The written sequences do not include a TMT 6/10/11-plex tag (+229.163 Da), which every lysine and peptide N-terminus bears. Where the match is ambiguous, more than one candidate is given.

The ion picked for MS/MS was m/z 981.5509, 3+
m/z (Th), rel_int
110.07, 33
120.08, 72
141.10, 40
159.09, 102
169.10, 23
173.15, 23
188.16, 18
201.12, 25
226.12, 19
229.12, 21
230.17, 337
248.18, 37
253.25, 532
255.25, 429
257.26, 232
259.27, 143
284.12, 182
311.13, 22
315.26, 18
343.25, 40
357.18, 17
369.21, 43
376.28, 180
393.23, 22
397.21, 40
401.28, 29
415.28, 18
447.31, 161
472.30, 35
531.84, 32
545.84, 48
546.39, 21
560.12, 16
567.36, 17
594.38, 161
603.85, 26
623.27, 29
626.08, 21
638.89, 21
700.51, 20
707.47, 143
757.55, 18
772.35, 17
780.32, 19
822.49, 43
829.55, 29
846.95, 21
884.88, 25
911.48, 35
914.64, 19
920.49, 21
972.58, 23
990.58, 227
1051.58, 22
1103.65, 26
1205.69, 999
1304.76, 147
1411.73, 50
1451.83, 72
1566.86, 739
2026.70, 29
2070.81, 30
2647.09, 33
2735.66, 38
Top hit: IKENFDVFDWSIPADLFAK (0.99)
PTMs: only the fixed ones
Formula: C132[13C]12H215N26[15N]3O36
Matched intensity: 66%
Bonds covered: 16 of 18
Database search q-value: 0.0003
Precursor neutral mass: 2941.631 Da
Order taken from the database: W10-S11, P13-A14
Interpreted peaks: b6 at 1205.69; b9 at 1566.86; intact tag at 230.17; y7 at 990.58; internal PAD at 284.12; y1 at 376.28; y3 at 594.38; y2 at 447.31; b7 at 1304.76; y4 at 707.47; imm(W) at 159.09; b8 at 1451.83; imm(F) at 120.08; b5^2+ at 545.84; internal SIPA at 369.21; y5 at 822.49; b1 at 343.25; internal PA-CO at 141.10; internal IPAD at 397.21; b4^2+ at 472.30; b11-H2O^2+ at 911.48; b3 at 829.55; y8 at 1103.65; internal SI at 201.12; internal PA at 169.10; y7-H2O at 972.58; internal DL at 229.12; b11^2+ at 920.49; b2 at 700.51; a1 at 315.26; b3^2+ at 415.28

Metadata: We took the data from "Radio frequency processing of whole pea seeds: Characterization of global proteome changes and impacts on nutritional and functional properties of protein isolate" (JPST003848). Sample organism: Lathyrus oleraceus subsp. oleraceus. The sample: material: seed protein isolate. The proteins underwent trypsin digestion. The data come from Q Exactive.